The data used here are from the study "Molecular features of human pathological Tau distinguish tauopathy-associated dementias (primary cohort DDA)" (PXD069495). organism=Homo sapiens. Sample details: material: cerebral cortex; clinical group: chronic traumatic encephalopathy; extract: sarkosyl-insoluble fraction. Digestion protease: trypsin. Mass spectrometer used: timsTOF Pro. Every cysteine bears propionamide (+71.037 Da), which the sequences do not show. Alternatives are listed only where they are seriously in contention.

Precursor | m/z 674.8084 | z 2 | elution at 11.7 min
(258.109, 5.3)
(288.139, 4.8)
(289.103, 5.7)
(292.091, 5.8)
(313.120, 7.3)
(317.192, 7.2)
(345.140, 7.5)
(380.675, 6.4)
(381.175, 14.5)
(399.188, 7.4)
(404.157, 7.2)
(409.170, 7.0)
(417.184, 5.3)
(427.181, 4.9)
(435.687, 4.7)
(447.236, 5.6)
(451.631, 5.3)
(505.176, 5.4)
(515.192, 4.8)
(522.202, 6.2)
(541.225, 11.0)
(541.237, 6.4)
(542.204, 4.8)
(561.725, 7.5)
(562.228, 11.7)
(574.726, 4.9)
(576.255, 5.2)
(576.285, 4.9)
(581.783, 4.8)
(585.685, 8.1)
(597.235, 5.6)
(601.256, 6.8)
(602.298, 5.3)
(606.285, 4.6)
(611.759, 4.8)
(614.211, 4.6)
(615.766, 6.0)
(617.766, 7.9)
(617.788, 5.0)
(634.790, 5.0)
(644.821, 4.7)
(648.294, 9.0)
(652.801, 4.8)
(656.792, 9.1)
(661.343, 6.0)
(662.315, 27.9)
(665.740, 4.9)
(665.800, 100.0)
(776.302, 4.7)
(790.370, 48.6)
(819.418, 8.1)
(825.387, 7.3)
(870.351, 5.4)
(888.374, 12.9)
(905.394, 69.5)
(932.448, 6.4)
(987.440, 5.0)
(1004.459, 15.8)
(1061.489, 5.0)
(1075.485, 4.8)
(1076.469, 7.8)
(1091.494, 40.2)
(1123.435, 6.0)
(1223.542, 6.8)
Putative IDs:
  QESVDQSEEAAR [0.99]
Chemical formula: C52H85N17O25; Monoisotopic mass: 1347.5903 Da; Error: +8.9 ppm; Share of listed intensity explained: 53%; Backbone bonds with an ion: 6 of 11; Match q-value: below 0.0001; Source protein: Spectrin beta chain, non-erythrocytic 4 (SPTBN4, Q9H254); Location: 2252-2263; Protein's organism: Homo sapiens; Observed mass: 1347.602 Da; Order not fixed by the main ion series: Q1-E2, S7-E9, A10-R12
Identified fragments: 317.19 (y3); 662.32 (y6); 790.37 (y7); 905.39 (y8); 1004.46 (y9); 1091.49 (y10); 258.11 (b2); 345.14 (b3); 888.37 (y8-NH3); 987.44 (y9-NH3); 427.18 (b4-NH3); 541.23 (b5-H2O); 542.20 (b5-NH3); 665.80 (p-H2O++)